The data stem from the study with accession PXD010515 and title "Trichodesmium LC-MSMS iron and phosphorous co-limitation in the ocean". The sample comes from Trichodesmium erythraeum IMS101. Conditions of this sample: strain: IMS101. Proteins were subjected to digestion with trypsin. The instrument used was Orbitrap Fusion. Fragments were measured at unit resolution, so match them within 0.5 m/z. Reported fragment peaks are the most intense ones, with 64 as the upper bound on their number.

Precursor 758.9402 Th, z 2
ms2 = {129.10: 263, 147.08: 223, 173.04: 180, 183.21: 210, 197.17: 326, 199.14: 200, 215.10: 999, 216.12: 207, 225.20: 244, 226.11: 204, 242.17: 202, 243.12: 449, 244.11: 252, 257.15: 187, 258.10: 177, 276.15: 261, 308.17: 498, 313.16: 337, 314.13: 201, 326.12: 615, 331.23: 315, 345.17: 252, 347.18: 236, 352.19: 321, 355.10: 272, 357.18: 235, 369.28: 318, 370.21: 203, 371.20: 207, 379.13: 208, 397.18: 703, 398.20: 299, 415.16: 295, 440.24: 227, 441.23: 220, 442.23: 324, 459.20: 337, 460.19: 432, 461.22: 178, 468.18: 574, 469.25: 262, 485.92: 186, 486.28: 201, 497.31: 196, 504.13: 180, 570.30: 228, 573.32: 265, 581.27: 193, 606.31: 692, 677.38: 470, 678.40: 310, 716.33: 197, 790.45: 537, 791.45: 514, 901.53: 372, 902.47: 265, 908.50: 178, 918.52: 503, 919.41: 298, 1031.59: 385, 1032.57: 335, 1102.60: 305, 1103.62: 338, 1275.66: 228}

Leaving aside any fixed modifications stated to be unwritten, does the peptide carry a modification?
The answer is no.

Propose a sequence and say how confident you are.
ELTAAIQLAFQLAK
Match probability: 0.99

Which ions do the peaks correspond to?
147.08  y1
331.23  y3
459.20  y4
606.31  y5
677.38  y6
790.45  y7
918.52  y8
1031.59  y9
1102.60  y10
243.12  b2
415.16  b4
486.28  b5
129.10  y1-18
313.16  y3-18
225.20  b2-18
326.12  b3-18
397.18  b4-18
468.18  b5-18
581.27  b6-18
215.10  a2
919.41  y8 M+1

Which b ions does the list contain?
b2, b4 and b5.

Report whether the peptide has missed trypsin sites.
No missed sites.

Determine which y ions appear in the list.
y1, y3, y4, y5, y6, y7, y8, y9 and y10.

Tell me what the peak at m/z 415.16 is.
The ion observed at m/z 415.16 is b4. It represents the first 4 residues (ELTA), charge 1+.